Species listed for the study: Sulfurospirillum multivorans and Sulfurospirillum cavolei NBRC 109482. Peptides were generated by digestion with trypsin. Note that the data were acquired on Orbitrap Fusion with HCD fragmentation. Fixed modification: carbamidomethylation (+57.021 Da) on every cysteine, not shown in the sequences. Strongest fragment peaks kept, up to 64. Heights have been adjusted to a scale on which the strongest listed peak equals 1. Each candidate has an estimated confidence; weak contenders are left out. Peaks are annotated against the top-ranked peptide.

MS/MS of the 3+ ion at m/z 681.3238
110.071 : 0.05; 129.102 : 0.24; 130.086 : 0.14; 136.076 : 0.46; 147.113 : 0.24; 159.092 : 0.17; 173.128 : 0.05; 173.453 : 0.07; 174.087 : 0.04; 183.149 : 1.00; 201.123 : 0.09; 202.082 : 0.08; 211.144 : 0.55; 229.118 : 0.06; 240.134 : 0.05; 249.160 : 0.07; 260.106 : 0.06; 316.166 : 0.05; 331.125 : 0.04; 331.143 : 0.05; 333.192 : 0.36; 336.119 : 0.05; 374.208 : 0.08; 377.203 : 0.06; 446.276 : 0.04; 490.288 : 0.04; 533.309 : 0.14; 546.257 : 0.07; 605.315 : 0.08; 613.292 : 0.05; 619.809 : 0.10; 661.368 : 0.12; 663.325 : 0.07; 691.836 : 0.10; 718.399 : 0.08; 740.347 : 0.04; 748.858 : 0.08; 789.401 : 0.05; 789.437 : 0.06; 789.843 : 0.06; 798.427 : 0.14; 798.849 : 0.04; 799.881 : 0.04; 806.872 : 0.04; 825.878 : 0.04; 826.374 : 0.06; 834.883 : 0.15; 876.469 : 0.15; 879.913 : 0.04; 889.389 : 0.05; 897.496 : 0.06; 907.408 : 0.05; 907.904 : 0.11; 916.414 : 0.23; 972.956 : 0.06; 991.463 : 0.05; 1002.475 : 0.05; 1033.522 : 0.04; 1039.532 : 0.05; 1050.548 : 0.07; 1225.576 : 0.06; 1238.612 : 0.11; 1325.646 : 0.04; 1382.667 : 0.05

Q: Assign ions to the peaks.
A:
y1 +K	147.113
y2 +W	333.192
y3 +I	446.276
y4 +S	533.309
y5 +Q	661.368
y6 +H	798.427
y7 +V	897.496
y8 +H[Oxidation]	1050.548
y10 +GM	1238.612
y10++	619.809
y11 +S	1325.646
y11++	663.325
y12 +G	1382.667
y12++	691.836
y13++ +N	748.858
y15++ +GD	834.883
y16++ +Y	916.414
y17++ +L	972.956
b2 +PL	211.144
b3 +Y	374.208
b5 +GD	546.257
b15++	798.849
y1-H2O	129.102
y1-NH3	130.086
y2-NH3	316.166
y8-NH3	1033.522
y13-NH3++	740.347
y15-H2O++	825.878
y15-NH3++	826.374
y16-H2O++	907.408
y16-NH3++	907.904
b15-H2O++	789.843
a2	183.149
int(SI-CO)	173.128
int(SI)	201.123
int(GSG)	202.082
int(YGD)	336.119
imm. H	110.071
imm. Y	136.076
imm. W	159.092

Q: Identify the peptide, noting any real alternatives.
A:
  PLYGDNGSGMH[Oxidation]VHQSIWK, high
  PLYGDNGSGM[Oxidation]HVHQSIWK, very low
The doubt is over which residue is modified.

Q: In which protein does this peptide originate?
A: Glutamine synthetase (glnA, A0AA86E056, Sulfurospirillum multivorans), residues 265 to 282.

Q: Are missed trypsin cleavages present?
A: No missed cleavages.

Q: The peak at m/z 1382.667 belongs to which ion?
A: It is y12 at m/z 1382.667: the last 12 residues (GSGMHVHQSIWK), charge 1+.

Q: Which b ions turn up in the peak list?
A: b2, b3, b5 and b15.